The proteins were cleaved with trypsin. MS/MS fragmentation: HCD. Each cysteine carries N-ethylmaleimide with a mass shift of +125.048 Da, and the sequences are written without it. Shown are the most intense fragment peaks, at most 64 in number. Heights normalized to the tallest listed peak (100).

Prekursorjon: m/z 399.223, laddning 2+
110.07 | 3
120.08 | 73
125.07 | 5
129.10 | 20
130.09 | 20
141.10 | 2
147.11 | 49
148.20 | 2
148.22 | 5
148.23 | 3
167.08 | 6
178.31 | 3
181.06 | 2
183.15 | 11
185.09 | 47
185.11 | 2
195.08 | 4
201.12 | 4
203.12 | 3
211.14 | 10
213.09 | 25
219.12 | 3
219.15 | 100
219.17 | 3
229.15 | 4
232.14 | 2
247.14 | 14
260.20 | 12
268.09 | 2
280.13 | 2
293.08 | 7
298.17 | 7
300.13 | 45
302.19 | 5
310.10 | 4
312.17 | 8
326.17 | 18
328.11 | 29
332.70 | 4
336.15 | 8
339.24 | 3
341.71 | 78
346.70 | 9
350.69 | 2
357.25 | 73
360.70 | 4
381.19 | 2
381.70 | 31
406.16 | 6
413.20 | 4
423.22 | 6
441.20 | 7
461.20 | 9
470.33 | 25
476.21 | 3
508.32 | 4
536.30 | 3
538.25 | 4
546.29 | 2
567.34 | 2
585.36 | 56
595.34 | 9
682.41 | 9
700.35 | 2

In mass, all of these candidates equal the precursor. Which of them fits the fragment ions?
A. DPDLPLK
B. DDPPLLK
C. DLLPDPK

Option: A; peptide: DPDLPLK. Matched b and y ions per candidate: 11 for A, 7 for B and 3 for C.

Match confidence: confident
Matched peaks:
129.10,y1-H2O
130.09,y1-NH3
147.11,y1
183.15,internal-LP-CO
185.09,a2
195.08,b2-H2O
211.14,internal-LP
213.09,b2
260.20,y2
310.10,b3-H2O
326.17,internal-PDL
328.11,b3
332.70,y6-H2O++
339.24,y3-H2O
341.71,y6++
357.25,y3
413.20,a4
423.22,internal-PDLP
441.20,b4
470.33,y4
536.30,internal-PDLPL
538.25,b5
567.34,y5-H2O
585.36,y5
682.41,y6